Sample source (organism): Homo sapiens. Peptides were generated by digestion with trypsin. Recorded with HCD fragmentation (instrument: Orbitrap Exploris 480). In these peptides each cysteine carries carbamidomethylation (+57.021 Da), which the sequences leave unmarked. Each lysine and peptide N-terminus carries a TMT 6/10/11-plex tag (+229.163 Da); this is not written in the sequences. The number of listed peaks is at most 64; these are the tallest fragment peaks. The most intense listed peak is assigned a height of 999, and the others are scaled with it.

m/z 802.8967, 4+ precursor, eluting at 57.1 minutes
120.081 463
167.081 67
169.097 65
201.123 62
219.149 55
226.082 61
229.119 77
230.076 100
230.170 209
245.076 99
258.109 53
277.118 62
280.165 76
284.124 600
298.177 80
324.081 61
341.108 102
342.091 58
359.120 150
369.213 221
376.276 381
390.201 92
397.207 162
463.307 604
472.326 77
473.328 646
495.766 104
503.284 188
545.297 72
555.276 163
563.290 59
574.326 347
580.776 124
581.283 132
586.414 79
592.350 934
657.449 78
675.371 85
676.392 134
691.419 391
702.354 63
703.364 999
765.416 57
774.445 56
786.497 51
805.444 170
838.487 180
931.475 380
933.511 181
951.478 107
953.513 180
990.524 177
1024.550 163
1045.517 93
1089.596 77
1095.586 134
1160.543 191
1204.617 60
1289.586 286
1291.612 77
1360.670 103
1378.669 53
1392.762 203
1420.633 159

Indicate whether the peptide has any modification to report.
No modifications to list.

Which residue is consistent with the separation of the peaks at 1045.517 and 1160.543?
That is a gap of 115.026, so it matches aspartate (D) (residue mass 115.027).

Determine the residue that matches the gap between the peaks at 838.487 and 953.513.
For a gap of 115.026, the match is aspartate (D), with residue mass 115.027.

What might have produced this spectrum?
CIAEVENDEMPADLPSLAADFVESK
Posterior probability: 0.99

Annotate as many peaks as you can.
120.081 [imm. F] | 169.097 [internal PA] | 201.123 [internal SL] | 229.119 [internal EV] | 230.076 [internal ND] | 230.170 [cleaved tag] | 245.076 [internal DE] | 258.109 [internal AAD] | 280.165 [internal LPS-H2O] | 284.124 [internal PAD] | 298.177 [internal LPS] | 341.108 [internal END-H2O] | 359.120 [internal END] | 369.213 [internal PSLA] | 376.276 [y1] | 390.201 [b1] | 397.207 [internal PADL] | 463.307 [y2] | 503.284 [b2] | 555.276 [internal PSLAAD] | 574.326 [b3] | 592.350 [y3] | 675.371 [a4] | 691.419 [y4] | 703.364 [b4] | 838.487 [y5] | 931.475 [b6] | 953.513 [y6] | 1024.550 [y7] | 1045.517 [b7] | 1095.586 [y8] | 1160.543 [b8] | 1289.586 [b9] | 1392.762 [y11] | 1420.633 [b10]

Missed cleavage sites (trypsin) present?
Zero.

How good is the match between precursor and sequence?
The mass error is -4.5 ppm, as the calculated m/z is 802.9003.

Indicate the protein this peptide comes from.
Albumin (ALB, P02768), residues 313 to 337.

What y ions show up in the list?
y1, y2, y3, y4, y5, y6, y7, y8 and y11.